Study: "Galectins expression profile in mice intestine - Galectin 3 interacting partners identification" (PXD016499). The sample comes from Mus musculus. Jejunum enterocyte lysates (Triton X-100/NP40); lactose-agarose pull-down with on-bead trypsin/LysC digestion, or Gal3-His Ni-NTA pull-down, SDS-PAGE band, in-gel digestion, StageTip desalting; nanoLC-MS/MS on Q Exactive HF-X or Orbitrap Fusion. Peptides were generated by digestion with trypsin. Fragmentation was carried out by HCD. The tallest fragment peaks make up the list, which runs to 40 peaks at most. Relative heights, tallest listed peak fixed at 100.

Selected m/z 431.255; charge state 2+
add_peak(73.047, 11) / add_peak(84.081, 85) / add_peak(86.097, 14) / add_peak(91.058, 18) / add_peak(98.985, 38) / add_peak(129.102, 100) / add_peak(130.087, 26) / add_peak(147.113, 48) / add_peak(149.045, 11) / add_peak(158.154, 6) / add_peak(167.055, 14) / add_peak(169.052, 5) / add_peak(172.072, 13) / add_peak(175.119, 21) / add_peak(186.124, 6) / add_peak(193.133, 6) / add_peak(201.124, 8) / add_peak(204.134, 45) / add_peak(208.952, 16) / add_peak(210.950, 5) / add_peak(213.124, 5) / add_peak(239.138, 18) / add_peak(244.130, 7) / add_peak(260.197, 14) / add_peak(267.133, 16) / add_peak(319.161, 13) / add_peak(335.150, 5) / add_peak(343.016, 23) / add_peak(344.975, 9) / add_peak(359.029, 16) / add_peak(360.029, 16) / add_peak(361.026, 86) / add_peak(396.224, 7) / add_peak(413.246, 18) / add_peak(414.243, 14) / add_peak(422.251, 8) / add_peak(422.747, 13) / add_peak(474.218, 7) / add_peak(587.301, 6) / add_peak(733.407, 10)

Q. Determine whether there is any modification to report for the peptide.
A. The answer is no.

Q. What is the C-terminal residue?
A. Residue: lysine (K).

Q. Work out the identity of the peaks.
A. y1 (147.113), y2 (260.197), y6 (733.407), b4 (474.218), y1-H2O (129.102), y1-NH3 (130.087), b2-NH3 (213.124), prec-H2O 2+ (422.251), prec-NH3 2+ (422.747), immonium K-NH3 (84.081), immonium L/I (86.097)

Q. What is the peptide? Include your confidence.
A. KTEDKIK
Conf.: very strong
Other possibilities: none

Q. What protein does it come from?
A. Serpin B6 (Serpinb6, Q60854), residues 143 to 149 (other genes whose proteins hold it: 2).

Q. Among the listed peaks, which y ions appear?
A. y1, y2 and y6.

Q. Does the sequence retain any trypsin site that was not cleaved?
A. 2; cleavage was missed after K1 and K5.